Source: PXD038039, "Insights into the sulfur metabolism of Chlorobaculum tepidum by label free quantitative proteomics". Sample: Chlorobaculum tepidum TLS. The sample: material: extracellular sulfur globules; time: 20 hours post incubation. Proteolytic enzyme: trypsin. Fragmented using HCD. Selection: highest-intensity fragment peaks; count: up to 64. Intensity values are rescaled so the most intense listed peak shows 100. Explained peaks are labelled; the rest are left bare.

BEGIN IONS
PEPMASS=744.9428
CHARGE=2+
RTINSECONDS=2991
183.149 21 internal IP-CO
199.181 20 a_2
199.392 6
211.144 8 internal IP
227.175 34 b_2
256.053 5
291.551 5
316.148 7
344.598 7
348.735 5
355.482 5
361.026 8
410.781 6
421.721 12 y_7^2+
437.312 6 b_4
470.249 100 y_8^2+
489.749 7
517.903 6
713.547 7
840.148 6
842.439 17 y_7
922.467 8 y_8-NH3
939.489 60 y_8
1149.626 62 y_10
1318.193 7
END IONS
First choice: ILIPIPPLAEQER, probable, 90%
Modifications: none
Calculated mass: 1487.8712 Da
Precursor error: -0.1 ppm
Intensity explained: 80%
Backbone bonds with an ion: 5 of 12
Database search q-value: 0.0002
Source protein: Type I restriction system specificity protein (hsdS-2, Q8KBA9)
Measured neutral mass: 1487.871 Da
Order not shown by the fragments: P7-R13